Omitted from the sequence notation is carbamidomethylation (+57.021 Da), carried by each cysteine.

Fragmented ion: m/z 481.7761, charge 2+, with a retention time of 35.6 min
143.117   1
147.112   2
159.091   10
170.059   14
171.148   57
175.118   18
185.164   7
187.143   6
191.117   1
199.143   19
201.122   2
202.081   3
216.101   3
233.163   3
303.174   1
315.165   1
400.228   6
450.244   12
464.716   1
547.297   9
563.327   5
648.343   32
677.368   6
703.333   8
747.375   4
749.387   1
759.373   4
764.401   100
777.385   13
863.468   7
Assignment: VVSNLFQR, 0.99
Modifications: none
Formula: C43H71N13O12
Monoisotopic mass: 961.5345 Da
Precursor mass error: +3.3 ppm
Matched intensity: 66%
Measured neutral mass: 961.538 Da
Peak identities: 175.118 y1 +R | 303.174 y2 +Q | 450.244 y3 +F | 563.327 y4 +L | 677.368 y5 +N | 764.401 y6 +S | 863.468 y7 +V | 199.143 b2 +VV | 747.375 y6-17 | 171.148 a2 | 202.081 internal SN | 315.165 internal SNL

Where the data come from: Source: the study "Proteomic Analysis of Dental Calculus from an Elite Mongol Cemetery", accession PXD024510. Sample conditions: organism: Homo sapiens; material: dental calculus (archaeological); extract: SP3 protein extraction, trypsin digest. Digestion: trypsin. Acquisition instrument: Q Exactive.